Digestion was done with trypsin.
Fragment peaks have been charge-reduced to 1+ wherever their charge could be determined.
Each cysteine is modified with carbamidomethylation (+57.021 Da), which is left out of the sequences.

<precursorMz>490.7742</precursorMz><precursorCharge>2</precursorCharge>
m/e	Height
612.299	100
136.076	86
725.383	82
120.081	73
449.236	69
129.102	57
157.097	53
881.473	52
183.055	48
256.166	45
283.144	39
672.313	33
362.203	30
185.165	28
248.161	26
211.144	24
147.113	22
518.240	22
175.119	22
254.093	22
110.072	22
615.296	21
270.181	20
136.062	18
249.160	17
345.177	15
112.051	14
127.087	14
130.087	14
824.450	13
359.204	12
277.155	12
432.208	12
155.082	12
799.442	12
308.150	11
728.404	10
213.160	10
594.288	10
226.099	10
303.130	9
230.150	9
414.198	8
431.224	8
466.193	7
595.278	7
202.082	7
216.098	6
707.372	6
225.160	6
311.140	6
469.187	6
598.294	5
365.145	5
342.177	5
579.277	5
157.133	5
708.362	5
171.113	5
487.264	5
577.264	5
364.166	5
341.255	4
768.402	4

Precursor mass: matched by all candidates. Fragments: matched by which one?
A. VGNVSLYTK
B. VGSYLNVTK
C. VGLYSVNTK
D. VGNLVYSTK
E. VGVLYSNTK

Candidate E. The matched b and y ions number 5 for A, 5 for B, 7 for C, 5 for D and 10 for E.

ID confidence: 99%
Assignments:
129.102	a2
130.087	y1-NH3
136.076	imm. Y
147.113	y1
157.097	b2
185.165	int. VL-CO
202.082	int. SN
213.160	int. VL
216.098	int. NT
230.150	y2-H2O
248.161	y2
249.160	int. LY-CO
256.166	b3
270.181	int. GVL
277.155	int. LY
303.130	int. SNT
345.177	y3-NH3
362.203	y3
365.145	int. YSN
431.224	y4-H2O
432.208	y4-NH3
449.236	y4
466.193	int. YSNT
594.288	y5-H2O
595.278	y5-NH3
612.299	y5
707.372	y6-H2O
708.362	y6-NH3
725.383	y6
824.450	y7
881.473	y8